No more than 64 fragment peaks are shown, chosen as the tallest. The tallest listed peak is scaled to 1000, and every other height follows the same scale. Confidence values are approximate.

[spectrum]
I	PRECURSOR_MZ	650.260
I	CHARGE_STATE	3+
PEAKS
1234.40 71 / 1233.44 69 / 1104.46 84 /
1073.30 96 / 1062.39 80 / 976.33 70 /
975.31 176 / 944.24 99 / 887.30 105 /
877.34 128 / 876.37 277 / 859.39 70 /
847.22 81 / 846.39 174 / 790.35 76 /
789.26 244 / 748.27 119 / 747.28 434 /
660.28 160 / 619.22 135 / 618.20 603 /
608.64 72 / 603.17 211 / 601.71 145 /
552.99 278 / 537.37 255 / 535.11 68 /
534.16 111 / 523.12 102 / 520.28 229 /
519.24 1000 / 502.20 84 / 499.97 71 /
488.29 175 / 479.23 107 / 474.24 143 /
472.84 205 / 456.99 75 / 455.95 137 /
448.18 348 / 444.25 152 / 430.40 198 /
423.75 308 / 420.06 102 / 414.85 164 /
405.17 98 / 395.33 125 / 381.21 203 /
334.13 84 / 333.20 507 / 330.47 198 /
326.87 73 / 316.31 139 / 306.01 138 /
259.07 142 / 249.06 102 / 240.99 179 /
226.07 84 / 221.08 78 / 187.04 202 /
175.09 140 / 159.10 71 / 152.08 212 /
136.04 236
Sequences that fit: {"(-17.03)-QHRES(+79.97)GEGEEEVADSAR": "very high"}
Monoisotopic mass: 1947.7596 Da
Intensity explained: 63%
Backbone bonds with an ion: 11 of 16
Species: Mus musculus
Observed mass: 1947.758 Da
Residues whose order the peaks leave open: Q1-H2, S5-E7, E11-V12, S15-A16
What each peak is: 175.09 [y1], 221.08 [a2], 249.06 [b2], 333.20 [y3], 395.33 [b7-98^2], 405.17 [b3], 423.75 [b8-98^2], 444.25 [b7^2], 448.18 [y4], 472.84 [b8^2], 488.29 [b9-98^2], 502.20 [y5-17], 519.24 [y5], 520.28 [y5 M+1], 534.16 [b4], 537.37 [b9^2], 552.99 [b10-98^2], 601.71 [b10^2], 603.17 [b5-98], 660.28 [b6-98], 747.28 [y7], 748.27 [y7 M+1], 789.26 [b7-98], 790.35 [b7-98 M+1], 846.39 [b8-98], 847.22 [b8-98 M+1], 876.37 [y8], 877.34 [y8 M+1], 887.30 [b7], 944.24 [b8], 975.31 [b9-98], 976.33 [b9-98 M+1], 1062.39 [y10], 1073.30 [b9], 1104.46 [b10-98], 1233.44 [b11-98]

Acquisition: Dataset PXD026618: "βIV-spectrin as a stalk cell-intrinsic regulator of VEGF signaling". Material from Mus musculus was analysed. Sample conditions: material: endothelial cells; extract: phosphopeptide enrichment, TiO2. MS instrument: Orbitrap Fusion Lumos. Fragments were measured at unit resolution, so match them within 0.5 m/z.